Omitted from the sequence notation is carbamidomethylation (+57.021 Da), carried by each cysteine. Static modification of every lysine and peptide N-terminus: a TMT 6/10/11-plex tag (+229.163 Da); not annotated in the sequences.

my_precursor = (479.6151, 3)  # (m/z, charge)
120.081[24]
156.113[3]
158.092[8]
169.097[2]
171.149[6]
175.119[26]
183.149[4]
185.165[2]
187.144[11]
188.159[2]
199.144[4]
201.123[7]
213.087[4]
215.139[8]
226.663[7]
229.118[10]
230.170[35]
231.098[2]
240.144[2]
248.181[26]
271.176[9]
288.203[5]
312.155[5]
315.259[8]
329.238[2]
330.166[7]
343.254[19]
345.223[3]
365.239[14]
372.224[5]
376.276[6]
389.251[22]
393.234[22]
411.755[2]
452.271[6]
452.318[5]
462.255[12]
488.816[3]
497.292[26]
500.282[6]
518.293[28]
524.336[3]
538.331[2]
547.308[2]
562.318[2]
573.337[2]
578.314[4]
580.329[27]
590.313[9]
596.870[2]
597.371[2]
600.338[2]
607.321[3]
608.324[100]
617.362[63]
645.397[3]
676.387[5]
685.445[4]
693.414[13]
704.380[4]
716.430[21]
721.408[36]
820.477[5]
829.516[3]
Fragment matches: y1 +R at 175.12; y2 +I at 288.20; y3 +T at 389.25; y4 +E at 518.29; y5 +V at 617.36; y6 +V at 716.43; y7 +L at 829.52; b1 +Y at 393.23; b3 +SQ at 608.32; b4 +L at 721.41; b5 +V at 820.48; y1-NH3 at 158.09; y2-NH3 at 271.18; y3-NH3 at 372.22; y4-H2O at 500.28; y5-NH3 at 600.34; b2-H2O at 462.26; b3-H2O at 590.31; b4-NH3 at 704.38; a1 at 365.24; a2 at 452.27; a3 at 580.33; a4 at 693.41; internal VV-CO at 171.15; internal TI-CO at 187.14; internal VV at 199.14; internal VE-CO at 201.12; internal ET-H2O at 213.09; internal TI at 215.14; internal VE at 229.12; internal ET at 231.10; internal VET-H2O at 312.16; internal VET at 330.17; tag ion at 230.17
Ranked matches:
* YSQLVVETIR (very strong)
Mods: only the fixed ones | Precursor error: -0.2 ppm | Intensity explained: 75% | Organism: Homo sapiens | Observed mass: 1435.823 Da | Order taken from the database: S2-Q3

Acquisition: Sample species: Homo sapiens. The sample: material: lung tissue; clinical group: never-smoker lung adenocarcinoma without EGFR or ALK alteration; extract: tryptic peptides, high-pH reversed-phase fraction, global proteome; fraction: 21. Digested with trypsin. Fragmentation by HCD; spectra measured on Q Exactive.